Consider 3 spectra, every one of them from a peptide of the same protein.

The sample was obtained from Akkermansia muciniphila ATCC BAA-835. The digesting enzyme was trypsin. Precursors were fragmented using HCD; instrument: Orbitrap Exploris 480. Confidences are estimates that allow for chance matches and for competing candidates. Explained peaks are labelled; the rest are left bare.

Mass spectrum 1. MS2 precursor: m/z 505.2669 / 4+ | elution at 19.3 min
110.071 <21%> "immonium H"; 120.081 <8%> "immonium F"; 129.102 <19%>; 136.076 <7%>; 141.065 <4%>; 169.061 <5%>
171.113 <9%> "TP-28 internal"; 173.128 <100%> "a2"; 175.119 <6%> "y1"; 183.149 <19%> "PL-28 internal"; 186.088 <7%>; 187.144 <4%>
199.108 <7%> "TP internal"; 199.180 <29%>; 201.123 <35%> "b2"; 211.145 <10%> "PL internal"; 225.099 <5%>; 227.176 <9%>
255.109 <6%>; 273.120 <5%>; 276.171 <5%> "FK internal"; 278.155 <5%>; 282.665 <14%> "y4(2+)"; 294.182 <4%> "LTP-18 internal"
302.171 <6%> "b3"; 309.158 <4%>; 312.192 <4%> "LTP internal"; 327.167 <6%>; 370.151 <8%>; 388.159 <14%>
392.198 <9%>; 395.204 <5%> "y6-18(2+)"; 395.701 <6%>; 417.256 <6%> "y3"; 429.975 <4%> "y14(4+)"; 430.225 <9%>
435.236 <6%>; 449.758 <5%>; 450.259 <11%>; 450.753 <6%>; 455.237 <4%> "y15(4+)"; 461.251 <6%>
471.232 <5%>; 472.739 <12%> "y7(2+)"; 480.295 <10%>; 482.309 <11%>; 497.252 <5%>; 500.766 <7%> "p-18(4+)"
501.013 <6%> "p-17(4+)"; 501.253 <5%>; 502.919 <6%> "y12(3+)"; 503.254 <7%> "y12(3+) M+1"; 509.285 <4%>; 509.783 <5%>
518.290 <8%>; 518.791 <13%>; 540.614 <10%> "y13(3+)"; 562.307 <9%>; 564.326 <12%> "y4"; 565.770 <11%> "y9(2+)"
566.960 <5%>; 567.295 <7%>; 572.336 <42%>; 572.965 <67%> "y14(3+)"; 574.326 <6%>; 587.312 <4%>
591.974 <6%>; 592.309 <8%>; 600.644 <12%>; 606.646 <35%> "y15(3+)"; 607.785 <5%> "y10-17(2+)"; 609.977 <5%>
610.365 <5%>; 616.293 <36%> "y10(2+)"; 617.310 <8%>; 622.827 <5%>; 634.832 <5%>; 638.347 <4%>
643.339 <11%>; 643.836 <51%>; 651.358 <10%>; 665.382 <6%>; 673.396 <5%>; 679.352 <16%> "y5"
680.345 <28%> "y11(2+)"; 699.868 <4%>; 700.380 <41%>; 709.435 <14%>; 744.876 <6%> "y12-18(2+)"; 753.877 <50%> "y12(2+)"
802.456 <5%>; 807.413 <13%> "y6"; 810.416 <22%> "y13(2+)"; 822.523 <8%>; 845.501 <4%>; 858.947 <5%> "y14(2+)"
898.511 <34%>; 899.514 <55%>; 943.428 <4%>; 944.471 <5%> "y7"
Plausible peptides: {"SLTPLFKTGEHQDFKNR": 0.99}

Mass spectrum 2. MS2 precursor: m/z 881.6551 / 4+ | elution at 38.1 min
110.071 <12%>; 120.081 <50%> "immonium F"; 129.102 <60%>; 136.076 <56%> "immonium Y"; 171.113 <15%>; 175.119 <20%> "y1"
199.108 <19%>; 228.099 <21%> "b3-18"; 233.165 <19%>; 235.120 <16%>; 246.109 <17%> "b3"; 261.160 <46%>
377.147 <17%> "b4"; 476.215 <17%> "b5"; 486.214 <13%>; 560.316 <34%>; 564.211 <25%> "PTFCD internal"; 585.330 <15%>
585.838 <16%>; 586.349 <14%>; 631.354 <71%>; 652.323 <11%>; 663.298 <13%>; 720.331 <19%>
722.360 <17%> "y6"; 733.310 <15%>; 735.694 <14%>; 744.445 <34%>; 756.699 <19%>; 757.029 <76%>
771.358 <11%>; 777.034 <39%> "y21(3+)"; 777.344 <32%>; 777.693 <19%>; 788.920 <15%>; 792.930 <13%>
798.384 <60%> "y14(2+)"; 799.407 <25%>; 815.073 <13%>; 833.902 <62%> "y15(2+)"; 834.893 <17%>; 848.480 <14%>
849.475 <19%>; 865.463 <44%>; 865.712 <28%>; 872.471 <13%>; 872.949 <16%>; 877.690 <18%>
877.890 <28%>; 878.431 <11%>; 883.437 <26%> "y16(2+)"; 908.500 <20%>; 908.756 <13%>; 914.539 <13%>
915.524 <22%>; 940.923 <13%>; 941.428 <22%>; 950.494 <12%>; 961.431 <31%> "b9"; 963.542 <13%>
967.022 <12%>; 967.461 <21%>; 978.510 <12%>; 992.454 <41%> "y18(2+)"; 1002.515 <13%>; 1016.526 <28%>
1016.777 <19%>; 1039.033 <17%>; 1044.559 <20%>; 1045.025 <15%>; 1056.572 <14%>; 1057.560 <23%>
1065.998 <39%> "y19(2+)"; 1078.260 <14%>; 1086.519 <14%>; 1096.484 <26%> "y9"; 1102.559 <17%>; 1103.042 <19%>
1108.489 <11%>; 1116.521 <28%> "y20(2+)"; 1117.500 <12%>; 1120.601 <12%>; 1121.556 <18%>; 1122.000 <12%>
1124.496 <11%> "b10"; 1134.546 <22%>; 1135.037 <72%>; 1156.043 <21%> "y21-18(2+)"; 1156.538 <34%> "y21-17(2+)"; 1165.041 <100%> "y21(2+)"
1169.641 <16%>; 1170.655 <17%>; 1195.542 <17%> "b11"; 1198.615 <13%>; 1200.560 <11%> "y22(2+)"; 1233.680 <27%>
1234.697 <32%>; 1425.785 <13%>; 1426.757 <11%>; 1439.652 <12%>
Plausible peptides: {"SSAMVQELDYAPTFCDVAGVNTKENMNTFQGR": 0.99}

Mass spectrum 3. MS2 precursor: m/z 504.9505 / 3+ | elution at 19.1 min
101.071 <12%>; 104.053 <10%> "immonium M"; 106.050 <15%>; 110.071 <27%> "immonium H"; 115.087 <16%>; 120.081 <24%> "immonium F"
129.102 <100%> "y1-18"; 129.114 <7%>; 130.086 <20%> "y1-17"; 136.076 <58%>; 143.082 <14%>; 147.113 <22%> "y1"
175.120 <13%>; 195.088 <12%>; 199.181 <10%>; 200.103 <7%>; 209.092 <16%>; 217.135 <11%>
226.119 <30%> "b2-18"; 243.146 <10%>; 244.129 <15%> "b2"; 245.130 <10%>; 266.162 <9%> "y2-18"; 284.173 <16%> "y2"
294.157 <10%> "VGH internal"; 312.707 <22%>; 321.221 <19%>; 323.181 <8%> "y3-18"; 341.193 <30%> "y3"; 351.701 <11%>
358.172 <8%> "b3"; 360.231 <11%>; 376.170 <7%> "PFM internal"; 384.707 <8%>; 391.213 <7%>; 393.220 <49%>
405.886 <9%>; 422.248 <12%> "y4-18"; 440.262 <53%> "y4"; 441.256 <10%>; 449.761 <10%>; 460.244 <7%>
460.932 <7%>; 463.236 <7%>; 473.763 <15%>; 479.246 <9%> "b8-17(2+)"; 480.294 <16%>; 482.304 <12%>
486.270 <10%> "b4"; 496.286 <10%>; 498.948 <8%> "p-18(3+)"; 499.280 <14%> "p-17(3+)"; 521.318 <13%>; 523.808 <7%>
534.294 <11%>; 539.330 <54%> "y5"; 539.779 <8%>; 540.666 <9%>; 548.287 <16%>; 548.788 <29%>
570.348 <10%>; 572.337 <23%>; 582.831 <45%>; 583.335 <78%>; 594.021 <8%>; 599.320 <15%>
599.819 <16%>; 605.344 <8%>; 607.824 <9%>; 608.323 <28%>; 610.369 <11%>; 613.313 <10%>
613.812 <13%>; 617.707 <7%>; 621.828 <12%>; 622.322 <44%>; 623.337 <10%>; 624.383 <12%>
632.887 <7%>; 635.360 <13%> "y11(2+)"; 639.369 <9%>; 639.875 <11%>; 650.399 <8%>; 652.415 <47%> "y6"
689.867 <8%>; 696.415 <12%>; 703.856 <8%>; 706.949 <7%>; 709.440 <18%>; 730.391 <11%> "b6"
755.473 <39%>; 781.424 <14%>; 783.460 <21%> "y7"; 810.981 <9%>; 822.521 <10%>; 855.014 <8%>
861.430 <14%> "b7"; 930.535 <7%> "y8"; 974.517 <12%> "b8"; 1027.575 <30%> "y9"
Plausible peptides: {"DKNKPFMLVVGHK": 0.99}

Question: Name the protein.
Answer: Sulfatase (Amuc_1033, B2UQX4).

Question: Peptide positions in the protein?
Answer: DKNKPFMLVVGHK (206-218), SSAMVQELDYAPTFCDVAGVNTKENMNTFQGR (431-462), SLTPLFKTGEHQDFKNR (463-479).

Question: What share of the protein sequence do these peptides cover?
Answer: 62/581 residues (11%).